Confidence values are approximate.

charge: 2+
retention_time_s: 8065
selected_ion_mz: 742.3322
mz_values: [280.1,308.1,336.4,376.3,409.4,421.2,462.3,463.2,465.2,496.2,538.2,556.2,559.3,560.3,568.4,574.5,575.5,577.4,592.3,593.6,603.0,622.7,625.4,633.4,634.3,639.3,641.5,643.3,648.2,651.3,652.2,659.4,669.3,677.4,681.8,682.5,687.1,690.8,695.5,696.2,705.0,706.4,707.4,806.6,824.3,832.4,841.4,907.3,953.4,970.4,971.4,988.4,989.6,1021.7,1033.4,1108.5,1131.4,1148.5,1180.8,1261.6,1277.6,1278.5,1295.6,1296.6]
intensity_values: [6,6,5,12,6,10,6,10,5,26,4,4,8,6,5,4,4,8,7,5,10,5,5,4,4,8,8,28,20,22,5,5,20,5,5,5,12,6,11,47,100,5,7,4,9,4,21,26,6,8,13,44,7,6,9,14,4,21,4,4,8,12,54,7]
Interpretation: DLFSNYTFC[+57.0215]FLG (99%)
Chemical formula: C70H94N14O20S | Theoretical neutral mass: 1482.6490 Da | Precursor error: +0.6 ppm | Share of listed intensity explained: 43% | From protein: Probable transketolase (SPBC2G5.05, Q9URM2) | Location: 150-161 | Stretches of unproven order: D1-F3, Y6-T7, L11-G12
Annotation:
496.2	y4
643.3	y5
907.3	y7
1108.5	y9
376.3	b3
463.2	b4
577.4	b5
841.4	b7
988.4	b8
1148.5	b9
1295.6	b10
559.3	b5-H2O
824.3	b7-NH3
970.4	b8-H2O
971.4	b8-NH3
1131.4	b9-NH3
1277.6	b10-H2O
1278.5	b10-NH3
1296.6	b10 isotope

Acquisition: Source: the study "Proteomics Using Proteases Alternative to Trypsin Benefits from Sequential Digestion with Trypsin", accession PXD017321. Taxon: Schizosaccharomyces pombe OY26. Experimental condition: strain: oy26; material: whole cell lysate; extract: in-gel digest with AspN. Protein cleavage by Asp-N. Mass spectrometer: LTQ Orbitrap Elite. Fragmentation method: CID. MS2 resolution: low (0.5 m/z tolerance).